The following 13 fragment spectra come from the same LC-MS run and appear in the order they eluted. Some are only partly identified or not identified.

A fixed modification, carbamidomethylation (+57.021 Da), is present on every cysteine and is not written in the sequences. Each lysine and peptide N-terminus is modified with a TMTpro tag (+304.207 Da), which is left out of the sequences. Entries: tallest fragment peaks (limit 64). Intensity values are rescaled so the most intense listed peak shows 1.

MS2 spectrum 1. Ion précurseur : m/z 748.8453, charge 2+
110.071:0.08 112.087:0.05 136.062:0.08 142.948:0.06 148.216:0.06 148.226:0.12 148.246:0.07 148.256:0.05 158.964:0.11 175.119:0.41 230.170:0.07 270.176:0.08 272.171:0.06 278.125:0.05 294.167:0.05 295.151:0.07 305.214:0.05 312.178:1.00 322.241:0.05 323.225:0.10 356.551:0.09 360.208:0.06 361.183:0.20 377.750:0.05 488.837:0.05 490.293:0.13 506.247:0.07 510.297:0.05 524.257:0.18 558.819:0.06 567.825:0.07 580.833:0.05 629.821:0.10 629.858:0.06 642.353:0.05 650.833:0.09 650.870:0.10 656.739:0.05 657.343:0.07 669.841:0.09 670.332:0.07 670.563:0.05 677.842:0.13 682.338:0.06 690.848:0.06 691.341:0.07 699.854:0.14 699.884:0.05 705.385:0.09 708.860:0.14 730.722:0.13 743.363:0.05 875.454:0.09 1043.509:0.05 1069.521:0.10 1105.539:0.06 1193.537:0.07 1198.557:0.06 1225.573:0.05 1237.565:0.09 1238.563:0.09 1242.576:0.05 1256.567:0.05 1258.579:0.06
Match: GQSQTS[+79.9663]PDHR, fairly confident, 95%
Calculated monoisotopic mass: 1495.6741 Da | Precursor mass error: +1.3 ppm | Neutral mass: 1495.676 Da
Peak annotations: {"y1": 175.119, "y2": 312.178, "y4": 524.257, "b2": 490.293, "b4": 705.385, "y2-H2O": 294.167, "y2-NH3": 295.151, "y4-H2O": 506.247, "b6-H3PO4": 875.454, "parent-H3PO4^2": 699.854, "Imm-H": 110.071, "Imm-R-NH3": 112.087, "cleaved tag": 305.214}

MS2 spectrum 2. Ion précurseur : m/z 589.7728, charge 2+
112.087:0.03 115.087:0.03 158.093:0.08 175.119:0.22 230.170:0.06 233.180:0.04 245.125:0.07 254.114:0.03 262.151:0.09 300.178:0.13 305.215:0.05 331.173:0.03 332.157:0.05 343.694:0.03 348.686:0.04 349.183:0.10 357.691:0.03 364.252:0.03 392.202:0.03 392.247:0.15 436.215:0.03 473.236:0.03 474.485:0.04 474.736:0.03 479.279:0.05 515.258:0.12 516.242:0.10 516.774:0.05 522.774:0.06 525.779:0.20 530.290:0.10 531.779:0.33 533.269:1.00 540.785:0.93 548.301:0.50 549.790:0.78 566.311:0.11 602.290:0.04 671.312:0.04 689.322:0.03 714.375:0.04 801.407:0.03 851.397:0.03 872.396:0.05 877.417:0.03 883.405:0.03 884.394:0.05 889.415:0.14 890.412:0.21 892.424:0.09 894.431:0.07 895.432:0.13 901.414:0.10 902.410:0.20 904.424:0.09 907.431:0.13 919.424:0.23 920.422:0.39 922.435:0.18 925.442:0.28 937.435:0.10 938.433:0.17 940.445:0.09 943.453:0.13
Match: SSS[+79.9663]PSSSR, confident, 99%
Calculated monoisotopic mass: 1177.5301 Da | Precursor mass error: +0.8 ppm | Neutral mass: 1177.531 Da
Peak annotations: {"y1": 175.119, "y2": 262.151, "y3": 349.183, "y4": 436.215, "y5": 533.269, "b1": 392.247, "b2": 479.279, "y1-NH3": 158.093, "y2-NH3": 245.125, "y3-H2O": 331.173, "y3-NH3": 332.157, "y5-H2O": 515.258, "y5-NH3": 516.242, "y6-H3PO4": 602.290, "y7-H3PO4": 689.322, "b3-H3PO4": 548.301, "a1": 364.252, "parent-H3PO4^2": 540.785, "Imm-R-NH3": 112.087, "cleaved tag": 305.215}

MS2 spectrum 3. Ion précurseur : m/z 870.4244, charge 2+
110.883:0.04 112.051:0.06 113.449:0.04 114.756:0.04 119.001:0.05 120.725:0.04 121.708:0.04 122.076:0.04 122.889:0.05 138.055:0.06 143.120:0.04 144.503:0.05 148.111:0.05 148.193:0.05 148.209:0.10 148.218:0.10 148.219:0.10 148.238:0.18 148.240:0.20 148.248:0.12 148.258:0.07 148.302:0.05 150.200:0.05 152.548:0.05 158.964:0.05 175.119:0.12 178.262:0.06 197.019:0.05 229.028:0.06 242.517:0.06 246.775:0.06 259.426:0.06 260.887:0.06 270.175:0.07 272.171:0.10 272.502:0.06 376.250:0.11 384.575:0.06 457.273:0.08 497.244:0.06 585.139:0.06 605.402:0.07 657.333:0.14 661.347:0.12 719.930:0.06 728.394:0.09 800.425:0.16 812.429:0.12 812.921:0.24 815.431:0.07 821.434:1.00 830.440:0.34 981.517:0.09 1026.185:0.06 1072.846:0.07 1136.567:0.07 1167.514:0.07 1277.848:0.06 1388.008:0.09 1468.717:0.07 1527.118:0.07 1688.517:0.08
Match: ASES[+79.9663]PARGPSGSPR, leaning, 80% or AS[+79.9663]ESPARGPSGSPR, doubtful, 10%
These differ only in where the modification sits.
Neutral mass: 1738.834 Da
Peak annotations under the best match: {"y1": 175.119, "y2": 272.171, "y7": 657.333, "y10": 981.517, "b1": 376.250, "b4-H3PO4": 661.347, "parent-H3PO4^2": 821.434}

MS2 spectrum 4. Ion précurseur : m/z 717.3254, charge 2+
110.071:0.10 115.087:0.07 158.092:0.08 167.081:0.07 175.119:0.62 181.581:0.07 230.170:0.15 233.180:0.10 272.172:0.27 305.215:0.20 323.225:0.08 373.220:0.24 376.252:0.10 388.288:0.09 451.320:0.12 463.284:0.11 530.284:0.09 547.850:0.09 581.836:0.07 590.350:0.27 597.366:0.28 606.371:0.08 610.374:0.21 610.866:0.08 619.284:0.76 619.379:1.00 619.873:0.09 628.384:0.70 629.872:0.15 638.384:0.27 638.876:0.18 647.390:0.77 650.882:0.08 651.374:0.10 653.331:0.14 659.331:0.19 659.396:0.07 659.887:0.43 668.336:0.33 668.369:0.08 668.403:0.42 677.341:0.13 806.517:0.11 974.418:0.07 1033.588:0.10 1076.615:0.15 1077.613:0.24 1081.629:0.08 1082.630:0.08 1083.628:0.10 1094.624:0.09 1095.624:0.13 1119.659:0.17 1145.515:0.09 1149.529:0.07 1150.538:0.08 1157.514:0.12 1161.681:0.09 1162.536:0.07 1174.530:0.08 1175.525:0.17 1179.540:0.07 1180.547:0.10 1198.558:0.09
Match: ASPSCSS[+79.9663]PTR, tentative, 55% or ASPS[+79.9663]CSSPTR, doubtful, 20% or ASPSCS[+79.9663]SPTR, doubtful, 10%
These differ only in where the modification sits.
Neutral mass: 1432.636 Da
Peak annotations under the best match: {"y1": 175.119, "y3": 373.220, "b1": 376.252, "b2": 463.284, "y1-NH3": 158.092, "parent-H3PO4^2": 668.336, "cleaved tag": 305.215}

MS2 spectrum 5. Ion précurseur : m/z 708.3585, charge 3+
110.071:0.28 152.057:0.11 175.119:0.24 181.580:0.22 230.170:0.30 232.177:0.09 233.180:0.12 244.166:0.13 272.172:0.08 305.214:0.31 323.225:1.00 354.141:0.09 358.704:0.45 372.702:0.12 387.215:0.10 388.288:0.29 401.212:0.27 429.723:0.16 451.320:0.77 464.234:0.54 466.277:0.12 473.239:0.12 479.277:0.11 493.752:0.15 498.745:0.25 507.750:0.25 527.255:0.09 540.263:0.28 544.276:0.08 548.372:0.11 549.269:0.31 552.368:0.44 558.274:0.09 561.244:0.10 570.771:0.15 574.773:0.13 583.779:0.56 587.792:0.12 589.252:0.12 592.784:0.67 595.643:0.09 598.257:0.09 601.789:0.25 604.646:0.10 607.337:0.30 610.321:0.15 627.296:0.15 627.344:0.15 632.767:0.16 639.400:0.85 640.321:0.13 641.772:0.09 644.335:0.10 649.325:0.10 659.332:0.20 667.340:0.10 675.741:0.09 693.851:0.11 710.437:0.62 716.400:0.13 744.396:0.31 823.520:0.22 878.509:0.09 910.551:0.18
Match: SSQHGGS[+79.9663]STSLASTK, tentative, 60% or SSQHGGSS[+79.9663]TSLASTK, doubtful, 35%
These differ only in where the modification sits.
Neutral mass: 2122.054 Da
Peak annotations under the best match: {"y1": 451.320, "y2": 552.368, "y3": 639.400, "y4": 710.437, "y5": 823.520, "y6": 910.551, "b2": 479.277, "b3": 607.337, "b4": 744.396, "b4^2": 372.702, "b5^2": 401.212, "b6^2": 429.723, "b7-H3PO4^2": 464.234, "b8-H3PO4^2": 507.750, "b9-H3PO4^2": 558.274, "b9-H2O^2": 598.257, "b10-H3PO4^2": 601.789, "b10-H2O^2": 641.772, "b12-H3PO4^2": 693.851, "a4": 716.400, "Imm-H": 110.071, "cleaved tag": 305.214}

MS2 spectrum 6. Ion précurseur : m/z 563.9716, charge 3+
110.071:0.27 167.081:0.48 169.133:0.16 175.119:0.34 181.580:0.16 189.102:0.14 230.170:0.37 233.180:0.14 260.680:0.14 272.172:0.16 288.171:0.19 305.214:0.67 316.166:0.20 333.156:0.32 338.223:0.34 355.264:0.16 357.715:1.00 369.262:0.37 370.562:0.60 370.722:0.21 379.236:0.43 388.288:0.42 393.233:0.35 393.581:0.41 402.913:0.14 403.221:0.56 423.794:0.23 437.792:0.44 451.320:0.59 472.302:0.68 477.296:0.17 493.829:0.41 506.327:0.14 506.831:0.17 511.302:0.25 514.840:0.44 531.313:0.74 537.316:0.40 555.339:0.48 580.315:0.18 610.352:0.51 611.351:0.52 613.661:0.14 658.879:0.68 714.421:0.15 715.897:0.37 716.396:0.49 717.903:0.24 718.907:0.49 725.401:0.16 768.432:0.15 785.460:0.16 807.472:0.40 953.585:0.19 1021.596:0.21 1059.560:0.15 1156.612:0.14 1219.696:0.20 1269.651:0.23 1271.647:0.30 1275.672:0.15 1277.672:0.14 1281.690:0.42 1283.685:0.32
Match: RSPS[+79.9663]APVCK, leaning, 80% or RS[+79.9663]PSAPVCK, doubtful, 15%
These differ only in where the modification sits.
Neutral mass: 1688.893 Da
Peak annotations under the best match: {"y1": 451.320, "y2": 611.351, "y4": 807.472, "b4-H3PO4": 714.421, "b4-H3PO4^2": 357.715, "b5-H3PO4": 785.460, "b5-H3PO4^2": 393.233, "parent-H3PO4^3": 531.313, "cleaved tag": 305.214}

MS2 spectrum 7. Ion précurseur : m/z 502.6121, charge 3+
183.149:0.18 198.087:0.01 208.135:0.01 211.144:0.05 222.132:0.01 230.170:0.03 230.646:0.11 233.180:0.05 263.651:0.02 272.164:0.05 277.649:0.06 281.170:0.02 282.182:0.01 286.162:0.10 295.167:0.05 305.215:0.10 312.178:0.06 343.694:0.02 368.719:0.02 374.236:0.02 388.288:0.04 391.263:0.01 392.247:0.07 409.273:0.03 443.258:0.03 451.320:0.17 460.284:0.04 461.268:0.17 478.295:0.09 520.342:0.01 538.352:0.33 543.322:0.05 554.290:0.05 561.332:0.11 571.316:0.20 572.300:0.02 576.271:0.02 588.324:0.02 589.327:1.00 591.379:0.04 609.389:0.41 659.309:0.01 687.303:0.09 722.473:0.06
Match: SS[+79.9663]QPLASK, fairly confident, 95%
Calculated monoisotopic mass: 1504.8148 Da | Precursor mass error: -0.2 ppm | Neutral mass: 1504.814 Da
Peak annotations: {"y1": 451.320, "y2": 538.352, "y3": 609.389, "y4": 722.473, "b1": 392.247, "b3": 687.303, "y2-H2O": 520.342, "y3-H2O": 591.379, "b2-H3PO4": 461.268, "b3-H3PO4": 589.327, "a3": 659.309, "PL-CO internal": 183.149, "PL internal": 211.144, "PLA internal": 282.182, "cleaved tag": 305.215}

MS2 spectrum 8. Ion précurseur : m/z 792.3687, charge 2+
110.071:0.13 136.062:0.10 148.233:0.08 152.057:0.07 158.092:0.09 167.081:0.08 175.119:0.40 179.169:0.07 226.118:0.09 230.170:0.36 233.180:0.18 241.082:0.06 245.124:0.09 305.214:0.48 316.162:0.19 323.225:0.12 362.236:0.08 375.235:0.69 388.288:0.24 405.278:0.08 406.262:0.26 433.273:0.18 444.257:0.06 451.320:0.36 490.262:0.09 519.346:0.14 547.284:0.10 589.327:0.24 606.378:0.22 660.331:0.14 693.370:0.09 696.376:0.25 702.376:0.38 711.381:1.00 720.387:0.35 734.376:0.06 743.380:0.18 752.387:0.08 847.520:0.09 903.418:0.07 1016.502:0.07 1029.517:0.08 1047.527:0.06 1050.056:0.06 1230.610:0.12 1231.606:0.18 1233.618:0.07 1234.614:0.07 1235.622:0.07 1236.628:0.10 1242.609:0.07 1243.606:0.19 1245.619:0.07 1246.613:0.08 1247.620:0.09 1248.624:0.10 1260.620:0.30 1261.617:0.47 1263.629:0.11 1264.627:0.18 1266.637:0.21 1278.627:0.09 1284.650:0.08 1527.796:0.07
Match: TLSS[+79.9663]SSM[+15.9949]DLSR, tentative, 45% or TLSSS[+79.9663]SM[+15.9949]DLSR, doubtful, 35% or TLSSSS[+79.9663]M[+15.9949]DLSR, doubtful, 20%
These differ only in where the modification sits.
Neutral mass: 1582.723 Da
Peak annotations under the best match: {"y1": 175.119, "y3": 375.235, "y4": 490.262, "b1": 406.262, "b2": 519.346, "b3": 606.378, "y1-NH3": 158.092, "y2-NH3": 245.124, "y6-CH4SO": 660.331, "parent-H3PO4^2": 743.380, "cleaved tag": 305.214}

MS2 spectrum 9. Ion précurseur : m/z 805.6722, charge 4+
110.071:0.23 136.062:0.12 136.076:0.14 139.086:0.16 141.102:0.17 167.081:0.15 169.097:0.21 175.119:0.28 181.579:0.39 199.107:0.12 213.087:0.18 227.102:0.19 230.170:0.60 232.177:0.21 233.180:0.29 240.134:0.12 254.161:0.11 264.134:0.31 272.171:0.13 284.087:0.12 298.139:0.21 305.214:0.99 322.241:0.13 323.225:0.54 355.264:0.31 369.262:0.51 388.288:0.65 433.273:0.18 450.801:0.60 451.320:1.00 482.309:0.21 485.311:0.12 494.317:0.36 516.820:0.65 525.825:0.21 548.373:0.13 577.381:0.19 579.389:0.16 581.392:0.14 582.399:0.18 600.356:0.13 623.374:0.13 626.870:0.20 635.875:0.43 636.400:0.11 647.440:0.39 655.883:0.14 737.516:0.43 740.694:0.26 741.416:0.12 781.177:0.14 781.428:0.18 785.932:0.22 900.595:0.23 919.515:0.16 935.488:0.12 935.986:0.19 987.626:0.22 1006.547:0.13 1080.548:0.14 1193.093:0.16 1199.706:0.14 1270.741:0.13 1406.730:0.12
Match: KPES[+79.9663]PYGNLCDAPDSPRPVK, fairly confident, 85% or KPESPY[+79.9663]GNLCDAPDSPRPVK, doubtful, 5%
These differ only in where the modification sits.
Calculated monoisotopic mass: 3218.6617 Da | Precursor mass error: -0.6 ppm | Neutral mass: 3218.660 Da
Peak annotations under the best match: {"y1": 451.320, "y3": 647.440, "y5": 900.595, "y5^2": 450.801, "y6": 987.626, "y6^2": 494.317, "y8": 1199.706, "y8^2": 600.356, "y9": 1270.741, "y9^2": 635.875, "b1": 737.516, "b1^2": 369.262, "b3^2": 482.309, "y6-H2O^2": 485.311, "y9-H2O^2": 626.870, "y19-H3PO4^2": 1193.093, "b4-H3PO4^2": 516.820, "parent-H3PO4^4": 781.177, "Imm-Y": 136.076, "cleaved tag": 305.214, "parent-H3PO4^4 13C": 781.428}

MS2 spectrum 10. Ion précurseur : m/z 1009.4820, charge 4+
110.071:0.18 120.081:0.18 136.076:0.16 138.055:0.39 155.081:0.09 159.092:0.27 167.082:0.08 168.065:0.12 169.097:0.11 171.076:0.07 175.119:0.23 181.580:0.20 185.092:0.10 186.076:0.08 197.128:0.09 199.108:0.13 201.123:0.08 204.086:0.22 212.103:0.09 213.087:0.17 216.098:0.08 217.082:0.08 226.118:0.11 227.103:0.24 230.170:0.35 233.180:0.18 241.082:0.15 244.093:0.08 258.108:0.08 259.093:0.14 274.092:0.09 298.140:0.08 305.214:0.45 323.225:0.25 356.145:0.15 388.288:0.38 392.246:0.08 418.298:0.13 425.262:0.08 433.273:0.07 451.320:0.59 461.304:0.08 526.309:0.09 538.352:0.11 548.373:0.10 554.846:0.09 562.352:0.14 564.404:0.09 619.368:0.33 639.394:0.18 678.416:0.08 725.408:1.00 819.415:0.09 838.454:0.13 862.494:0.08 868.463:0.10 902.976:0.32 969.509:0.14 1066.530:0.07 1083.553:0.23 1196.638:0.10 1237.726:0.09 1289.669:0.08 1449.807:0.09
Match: IKEEEPDPEEWQLS[+79.9663]GDS[+79.9663]TLNTNDLTHLR, tentative, 40% or IKEEEPDPEEWQLSGDS[+79.9663]T[+79.9663]LNTNDLTHLR, doubtful, 35% or IKEEEPDPEEWQLS[+79.9663]GDST[+79.9663]LNTNDLTHLR, doubtful, 25%
These differ only in where the modification sits.
Neutral mass: 4033.899 Da
Peak annotations under the best match: {"y1": 175.119, "y3": 425.262, "y4": 526.309, "y5": 639.394, "y7": 868.463, "y8": 969.509, "y9": 1083.553, "y10": 1196.638, "b1": 418.298, "b4^2": 554.846, "b5": 1237.726, "b5^2": 619.368, "b7": 1449.807, "b7^2": 725.408, "b9^2": 838.454, "b10^2": 902.976, "y9-NH3": 1066.530, "EEP internal": 356.145, "Imm-H": 110.071, "Imm-W": 159.092, "cleaved tag": 305.214}

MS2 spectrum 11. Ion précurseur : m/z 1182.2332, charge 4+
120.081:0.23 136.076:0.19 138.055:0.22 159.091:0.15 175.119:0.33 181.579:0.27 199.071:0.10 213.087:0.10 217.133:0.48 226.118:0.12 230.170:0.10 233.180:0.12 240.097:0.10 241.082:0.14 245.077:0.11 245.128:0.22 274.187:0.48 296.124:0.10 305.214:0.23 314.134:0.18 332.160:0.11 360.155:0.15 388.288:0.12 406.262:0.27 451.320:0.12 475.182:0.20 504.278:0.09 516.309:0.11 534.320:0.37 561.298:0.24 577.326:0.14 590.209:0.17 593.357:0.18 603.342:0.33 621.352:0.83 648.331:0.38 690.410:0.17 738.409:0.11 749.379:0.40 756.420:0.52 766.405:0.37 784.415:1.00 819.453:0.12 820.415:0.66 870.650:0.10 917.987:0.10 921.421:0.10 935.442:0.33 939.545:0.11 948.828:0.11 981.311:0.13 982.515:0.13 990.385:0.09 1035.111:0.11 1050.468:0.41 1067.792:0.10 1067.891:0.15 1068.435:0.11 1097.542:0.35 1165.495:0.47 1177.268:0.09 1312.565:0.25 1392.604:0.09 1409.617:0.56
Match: TQSYPTDWS[+79.9663]DDESNNPFSSTDANGDSNPFDDDATSGTEVR, doubtful, 25% or TQSYPTDWSDDESNNPFSSTDANGDS[+79.9663]NPFDDDATSGTEVR, doubtful, 15% or TQSYPTDWSDDES[+79.9663]NNPFSSTDANGDSNPFDDDATSGTEVR, doubtful, 15% or TQSYPTDWSDDESNNPFS[+79.9663]STDANGDSNPFDDDATSGTEVR, doubtful, 10%
These differ only in where the modification sits.
Neutral mass: 4724.904 Da
Peak annotations under the best match: {"y1": 175.119, "y2": 274.187, "y4": 504.278, "y5": 561.298, "y6": 648.331, "y7": 749.379, "y8": 820.415, "y9": 935.442, "y10": 1050.468, "y11": 1165.495, "y12": 1312.565, "y13": 1409.617, "b1": 406.262, "b2": 534.320, "b3": 621.352, "b4": 784.415, "b6": 982.515, "b7": 1097.542, "b2-H2O": 516.309, "b3-H2O": 603.342, "b4-H2O": 766.405, "a3": 593.357, "a4": 756.420, "PF-CO internal": 217.133, "DE internal": 245.077, "PF internal": 245.128, "PTD-H2O internal": 296.124, "PTD internal": 314.134, "PFS internal": 332.160, "PFD internal": 360.155, "PFDD internal": 475.182, "PFDDD internal": 590.209, "Imm-F": 120.081, "Imm-Y": 136.076, "Imm-W": 159.091, "cleaved tag": 305.214}

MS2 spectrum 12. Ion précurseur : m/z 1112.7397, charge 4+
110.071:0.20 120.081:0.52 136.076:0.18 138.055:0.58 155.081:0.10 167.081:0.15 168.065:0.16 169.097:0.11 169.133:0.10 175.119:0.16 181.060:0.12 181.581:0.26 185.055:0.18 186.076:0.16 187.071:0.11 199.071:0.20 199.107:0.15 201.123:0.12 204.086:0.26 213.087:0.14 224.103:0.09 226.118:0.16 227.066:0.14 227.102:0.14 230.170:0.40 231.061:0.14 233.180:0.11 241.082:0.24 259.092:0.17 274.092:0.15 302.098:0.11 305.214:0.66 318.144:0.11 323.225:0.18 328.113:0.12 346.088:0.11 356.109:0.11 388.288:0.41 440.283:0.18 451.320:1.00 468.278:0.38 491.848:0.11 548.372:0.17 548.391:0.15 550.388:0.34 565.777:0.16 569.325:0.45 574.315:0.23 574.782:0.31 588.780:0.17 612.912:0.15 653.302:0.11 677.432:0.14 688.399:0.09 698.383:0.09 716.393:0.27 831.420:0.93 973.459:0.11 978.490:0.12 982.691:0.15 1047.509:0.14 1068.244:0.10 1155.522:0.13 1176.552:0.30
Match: YTFDFS[+79.9663]EEEDDDADDDDDDNNDLEELKVK, fairly confident, 90%
Calculated monoisotopic mass: 4446.9370 Da | Precursor mass error: -1.6 ppm | Neutral mass: 4446.930 Da
Peak annotations: {"y1": 451.320, "y2": 550.388, "y3": 982.691, "y3^2": 491.848, "y4^2": 548.391, "y5^2": 612.912, "y6^2": 677.432, "b1": 468.278, "b2": 569.325, "b3": 716.393, "b4": 831.420, "b5": 978.490, "b3-H2O": 698.383, "b6-H3PO4": 1047.509, "b7-H3PO4": 1176.552, "a1": 440.283, "a3": 688.399, "DA internal": 187.071, "DD internal": 231.061, "EE-H2O internal": 241.082, "EE internal": 259.092, "DDA internal": 302.098, "DDD internal": 346.088, "Imm-F": 120.081, "Imm-Y": 136.076, "cleaved tag": 305.214}

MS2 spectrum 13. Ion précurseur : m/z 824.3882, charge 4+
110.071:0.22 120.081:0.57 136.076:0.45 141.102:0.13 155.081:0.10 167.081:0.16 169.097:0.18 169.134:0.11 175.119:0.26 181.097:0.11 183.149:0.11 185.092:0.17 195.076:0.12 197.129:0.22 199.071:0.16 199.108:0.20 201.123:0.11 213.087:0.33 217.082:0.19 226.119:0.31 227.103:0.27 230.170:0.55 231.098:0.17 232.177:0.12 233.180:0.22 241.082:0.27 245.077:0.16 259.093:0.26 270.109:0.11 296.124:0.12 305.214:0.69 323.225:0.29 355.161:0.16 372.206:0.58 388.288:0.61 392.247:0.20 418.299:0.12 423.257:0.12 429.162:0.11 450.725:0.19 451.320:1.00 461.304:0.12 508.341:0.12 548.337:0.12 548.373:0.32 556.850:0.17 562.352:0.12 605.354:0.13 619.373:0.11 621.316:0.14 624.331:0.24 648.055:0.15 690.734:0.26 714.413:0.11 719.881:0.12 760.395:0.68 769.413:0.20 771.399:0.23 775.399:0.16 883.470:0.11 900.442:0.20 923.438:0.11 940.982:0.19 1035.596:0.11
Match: SYS[+79.9663]FEASEEDLDVDDKVEELMR, fairly confident, 90%
Calculated monoisotopic mass: 3293.5184 Da | Precursor mass error: +1.6 ppm | Neutral mass: 3293.524 Da
Peak annotations: {"y1": 175.119, "y9^2": 719.881, "y10^2": 769.413, "y12^2": 883.470, "y13^2": 940.982, "b1": 392.247, "b3-H3PO4": 624.331, "b4-H3PO4": 771.399, "b5-H3PO4": 900.442, "Imm-F": 120.081, "Imm-Y": 136.076, "cleaved tag": 305.214}

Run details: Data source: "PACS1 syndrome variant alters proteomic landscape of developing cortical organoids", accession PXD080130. The material is from Homo sapiens. Organoids were sonicated and digested with trypsin on S-Traps, then labelled in five TMTpro 16-plexes with a pooled reference channel. Peptides were split for high-pH reverse-phase fractionation (8 fractions) and Fe-NTA phosphopeptide enrichment (5 fractions), then analysed on an Orbitrap Fusion Lumos. Sample conditions: material: cortical organoids. enzyme=trypsin. Fragmentation by HCD; spectra measured on Orbitrap Fusion Lumos.